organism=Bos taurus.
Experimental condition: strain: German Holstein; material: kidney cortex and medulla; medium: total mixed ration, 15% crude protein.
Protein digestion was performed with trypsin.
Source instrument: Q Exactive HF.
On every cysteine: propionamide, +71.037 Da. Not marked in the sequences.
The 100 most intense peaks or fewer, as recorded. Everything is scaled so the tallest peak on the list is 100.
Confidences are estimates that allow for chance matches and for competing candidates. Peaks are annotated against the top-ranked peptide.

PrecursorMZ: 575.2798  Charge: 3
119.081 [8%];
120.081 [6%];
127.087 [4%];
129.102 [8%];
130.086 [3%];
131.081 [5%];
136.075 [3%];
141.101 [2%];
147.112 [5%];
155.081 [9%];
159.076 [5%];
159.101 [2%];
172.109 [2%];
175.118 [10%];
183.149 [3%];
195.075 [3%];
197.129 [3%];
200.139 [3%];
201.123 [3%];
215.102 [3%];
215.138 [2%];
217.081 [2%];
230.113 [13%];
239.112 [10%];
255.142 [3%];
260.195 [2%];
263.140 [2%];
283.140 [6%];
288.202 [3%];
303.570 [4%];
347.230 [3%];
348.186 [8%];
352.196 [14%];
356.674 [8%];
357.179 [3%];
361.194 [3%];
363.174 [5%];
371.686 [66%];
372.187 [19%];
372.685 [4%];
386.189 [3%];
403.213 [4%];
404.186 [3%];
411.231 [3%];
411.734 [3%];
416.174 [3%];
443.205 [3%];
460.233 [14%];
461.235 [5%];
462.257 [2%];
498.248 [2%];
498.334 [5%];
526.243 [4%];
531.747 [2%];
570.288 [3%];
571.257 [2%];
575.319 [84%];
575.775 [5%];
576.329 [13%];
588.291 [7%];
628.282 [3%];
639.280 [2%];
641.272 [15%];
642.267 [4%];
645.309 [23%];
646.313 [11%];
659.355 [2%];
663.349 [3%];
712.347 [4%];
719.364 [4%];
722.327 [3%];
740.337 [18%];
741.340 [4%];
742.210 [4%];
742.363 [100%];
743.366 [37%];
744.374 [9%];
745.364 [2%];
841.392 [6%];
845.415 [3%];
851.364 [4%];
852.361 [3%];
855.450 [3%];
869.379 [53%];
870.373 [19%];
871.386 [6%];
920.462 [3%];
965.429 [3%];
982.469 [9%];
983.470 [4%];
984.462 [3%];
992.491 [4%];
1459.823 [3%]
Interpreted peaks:
127.087: internal PG-CO
155.081: internal PG
175.118: y1
215.102: internal DV
239.112: b2
283.140: internal PGQ
352.196: b3
363.174: y7-NH3^2
371.686: y7^2
372.187: y7^2 M+1
372.685: y7^2 M+2
386.189: y3-NH3
403.213: y3
443.205: y4-NH3
460.233: y4
461.235: y4 M+1
498.248: a4
526.243: b4
571.257: y5-NH3
588.291: y5
628.282: y6-NH3
641.272: b5
645.309: y6
646.313: y6 M+1
712.347: a6
722.327: b6-H2O
740.337: b6
741.340: b6 M+1
742.363: y7
743.366: y7 M+1
744.374: y7 M+2
851.364: b7-H2O
852.361: b7-H2O M+1
855.450: y8
869.379: b7
982.469: b8
983.470: b8 M+1
Interpretation: THLCDVEIPGQGPMR
Probability correct: 99%
Other candidates: -
Modifications: only the fixed ones
Precursor error: -0.3 ppm
Bonds covered: 12 of 14
Protein: Deaminated glutathione amidase (NIT1, Q32LH4)
Location: 163-177
Organism: Bos taurus
Precursor neutral mass: 1722.818 Da